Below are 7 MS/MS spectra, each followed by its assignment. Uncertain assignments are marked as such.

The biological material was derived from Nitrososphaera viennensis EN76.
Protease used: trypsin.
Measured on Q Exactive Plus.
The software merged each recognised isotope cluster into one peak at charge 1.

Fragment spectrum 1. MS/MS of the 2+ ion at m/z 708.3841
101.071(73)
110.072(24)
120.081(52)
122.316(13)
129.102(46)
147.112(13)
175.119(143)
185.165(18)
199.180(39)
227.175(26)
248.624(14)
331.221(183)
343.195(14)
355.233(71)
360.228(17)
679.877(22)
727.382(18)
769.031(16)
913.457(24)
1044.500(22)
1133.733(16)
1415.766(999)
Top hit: LLQMWVQADRR [probable]
Calculated monoisotopic mass: 1414.7503 Da
Bond coverage: 4 of 10
Taxon: Nitrososphaera viennensis
Peak labels:
ion	m/z
y1	175.119
y2	331.221
b2	227.175
b3	355.233
y6-NH3	727.382
y7-NH3	913.457
y8-NH3	1044.500
a2	199.180
p	1415.766
immonium Q	101.071

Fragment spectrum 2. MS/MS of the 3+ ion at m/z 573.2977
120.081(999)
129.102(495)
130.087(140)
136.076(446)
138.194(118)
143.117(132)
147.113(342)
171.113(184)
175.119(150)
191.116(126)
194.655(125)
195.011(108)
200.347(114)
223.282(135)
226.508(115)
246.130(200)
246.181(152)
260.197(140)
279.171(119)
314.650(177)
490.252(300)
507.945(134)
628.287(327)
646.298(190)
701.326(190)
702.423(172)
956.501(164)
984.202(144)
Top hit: QREMTVQELIDEVK [probable]
Calculated monoisotopic mass: 1716.8716 Da
Bond coverage: 4 of 13
Taxon: Nitrososphaera viennensis
Peak labels:
ion	m/z
y1	147.113
y2	246.181
y4	490.252
b5	646.298
y1-H2O	129.102
y1-NH3	130.087
y8-NH3	956.501
b5-H2O	628.287
b5-H2O 2+	314.650

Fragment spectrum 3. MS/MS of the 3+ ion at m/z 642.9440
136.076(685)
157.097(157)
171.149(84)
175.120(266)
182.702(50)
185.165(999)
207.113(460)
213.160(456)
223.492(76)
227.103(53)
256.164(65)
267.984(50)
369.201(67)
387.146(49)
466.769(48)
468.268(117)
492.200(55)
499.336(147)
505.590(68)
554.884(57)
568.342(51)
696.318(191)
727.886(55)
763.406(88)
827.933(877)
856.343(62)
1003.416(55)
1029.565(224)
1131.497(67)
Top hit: AYGYDPEKFC(+57.02)PTC(+57.02)YR [probable]
Calculated monoisotopic mass: 1925.8077 Da
Bond coverage: 5 of 14
Taxon: Nitrososphaera viennensis
Peak labels:
ion	m/z
y1	175.120
y5	696.318
y6	856.343
y7	1003.416
y8	1131.497
a2	207.113
immonium Y	136.076

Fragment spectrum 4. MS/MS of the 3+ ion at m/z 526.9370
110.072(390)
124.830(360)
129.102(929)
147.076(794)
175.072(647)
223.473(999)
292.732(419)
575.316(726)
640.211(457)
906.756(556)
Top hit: SSSVEKGESLADTIR [uncertain]
Peak labels:
ion	m/z
y5	575.316
b2	175.072
a2	147.076

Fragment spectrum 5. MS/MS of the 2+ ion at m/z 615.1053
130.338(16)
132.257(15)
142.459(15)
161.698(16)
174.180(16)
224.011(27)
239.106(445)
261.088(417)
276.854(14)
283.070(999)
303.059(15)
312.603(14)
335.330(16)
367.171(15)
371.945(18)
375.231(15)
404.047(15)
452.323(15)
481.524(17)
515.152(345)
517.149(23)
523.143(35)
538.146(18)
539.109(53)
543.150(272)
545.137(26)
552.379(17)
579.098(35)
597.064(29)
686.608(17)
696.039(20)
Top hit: no confident match

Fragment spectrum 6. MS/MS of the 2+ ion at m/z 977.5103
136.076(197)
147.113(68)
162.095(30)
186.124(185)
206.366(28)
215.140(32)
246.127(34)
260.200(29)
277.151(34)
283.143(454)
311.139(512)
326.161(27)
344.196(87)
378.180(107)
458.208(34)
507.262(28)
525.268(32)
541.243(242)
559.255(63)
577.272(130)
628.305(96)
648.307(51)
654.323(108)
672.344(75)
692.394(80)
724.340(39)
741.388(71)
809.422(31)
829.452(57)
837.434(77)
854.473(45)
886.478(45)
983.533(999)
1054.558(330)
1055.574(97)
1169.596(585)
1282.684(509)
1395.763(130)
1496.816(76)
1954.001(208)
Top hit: unidentified

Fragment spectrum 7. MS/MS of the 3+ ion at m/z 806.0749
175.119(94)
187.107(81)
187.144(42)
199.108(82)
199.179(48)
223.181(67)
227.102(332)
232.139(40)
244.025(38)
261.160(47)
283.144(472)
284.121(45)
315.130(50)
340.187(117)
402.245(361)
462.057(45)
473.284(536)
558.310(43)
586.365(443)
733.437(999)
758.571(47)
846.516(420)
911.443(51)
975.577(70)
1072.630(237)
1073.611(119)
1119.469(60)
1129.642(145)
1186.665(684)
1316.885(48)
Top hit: unidentified